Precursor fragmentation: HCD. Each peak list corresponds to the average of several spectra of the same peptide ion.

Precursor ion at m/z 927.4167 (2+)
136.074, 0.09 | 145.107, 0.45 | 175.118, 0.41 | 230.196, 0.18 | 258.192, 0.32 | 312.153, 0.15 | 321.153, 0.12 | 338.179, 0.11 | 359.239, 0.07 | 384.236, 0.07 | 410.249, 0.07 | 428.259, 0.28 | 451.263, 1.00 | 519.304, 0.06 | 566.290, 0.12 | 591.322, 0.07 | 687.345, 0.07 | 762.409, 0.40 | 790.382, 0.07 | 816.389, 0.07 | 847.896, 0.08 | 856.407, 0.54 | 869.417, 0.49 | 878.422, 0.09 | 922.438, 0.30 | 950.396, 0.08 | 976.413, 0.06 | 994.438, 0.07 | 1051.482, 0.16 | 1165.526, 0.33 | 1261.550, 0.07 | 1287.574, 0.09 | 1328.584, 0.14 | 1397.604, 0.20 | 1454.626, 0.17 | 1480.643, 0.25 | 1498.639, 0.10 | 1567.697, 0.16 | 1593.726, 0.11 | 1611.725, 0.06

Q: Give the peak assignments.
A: 451.263: y3 | 145.107: whole tag | 175.118: y1 | 762.409: y6 | 1165.526: y9 | 258.192: b1 | 922.438: y7 | 428.259: b3-H3PO4 | 1397.604: y11-H3PO4 | 230.196: a1 | 1051.482: y8 | 312.153: PVD internal | 1328.584: y10 | 321.153: y2-NH3 | 566.290: y4 | 338.179: y2 | 1498.639: b11-H2O | 136.074: Imm-Y | 878.422: parent-H3PO4²⁺ | 591.322: b4-H3PO4 | 994.438: b7-H3PO4 | 359.239: b2

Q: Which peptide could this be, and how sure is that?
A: [iTRAQ4plex]-LTS[Phospho]YNEC[Carbamidomethyl]PVDLYR
Confidence in the match: 0.99

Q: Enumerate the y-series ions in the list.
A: y1, y2, y3, y4, y6, y7, y8, y9 and y10.

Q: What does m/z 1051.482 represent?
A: m/z 1051.482 = y8; the last 8 residues (ECPVDLYR), charge 1+.